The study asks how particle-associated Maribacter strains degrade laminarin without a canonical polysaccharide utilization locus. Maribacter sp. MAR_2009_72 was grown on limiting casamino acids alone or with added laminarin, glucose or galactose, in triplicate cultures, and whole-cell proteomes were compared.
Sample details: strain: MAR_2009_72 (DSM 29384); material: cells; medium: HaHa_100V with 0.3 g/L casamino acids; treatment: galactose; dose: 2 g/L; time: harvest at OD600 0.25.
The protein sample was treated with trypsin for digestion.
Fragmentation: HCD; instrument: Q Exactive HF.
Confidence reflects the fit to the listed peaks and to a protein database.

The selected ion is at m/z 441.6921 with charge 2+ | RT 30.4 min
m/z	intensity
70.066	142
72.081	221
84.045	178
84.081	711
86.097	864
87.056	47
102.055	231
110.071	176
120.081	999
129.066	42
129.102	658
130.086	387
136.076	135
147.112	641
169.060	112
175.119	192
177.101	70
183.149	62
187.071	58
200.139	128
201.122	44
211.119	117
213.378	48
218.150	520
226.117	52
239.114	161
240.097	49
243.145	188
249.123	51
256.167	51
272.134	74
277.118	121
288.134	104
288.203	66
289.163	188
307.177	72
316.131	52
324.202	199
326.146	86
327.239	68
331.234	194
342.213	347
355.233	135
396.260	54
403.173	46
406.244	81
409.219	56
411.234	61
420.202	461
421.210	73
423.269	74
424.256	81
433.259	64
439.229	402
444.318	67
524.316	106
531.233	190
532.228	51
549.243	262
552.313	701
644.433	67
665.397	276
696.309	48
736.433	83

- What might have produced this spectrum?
  EGFEMNR (99%)

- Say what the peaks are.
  [(84.045, "immonium E-H2O"), (87.056, "immonium N"), (102.055, "a1+"), (120.081, "immonium F"), (169.060, "b2-H2O+"), (175.119, "y1+"), (187.071, "b2+"), (272.134, "y2-NH3+"), (289.163, "y2+"), (316.131, "b3-H2O+"), (403.173, "y3-NH3+"), (420.202, "y3+"), (531.233, "y4-H2O+"), (549.243, "y4+"), (696.309, "y5+")]

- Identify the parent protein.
  Cytochrome c, mono-and diheme variants (SAMN05192540_0922, A0A1H4KGI1, Maribacter dokdonensis), residues 26 to 32.

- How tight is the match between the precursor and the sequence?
  Error in ppm: -0.6 (calculated m/z 441.6924).

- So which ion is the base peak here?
  m/z 120.081 corresponds to immonium F, i.e. the immonium ion of phenylalanine.

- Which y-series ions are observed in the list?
  y1, y2, y3, y4 and y5.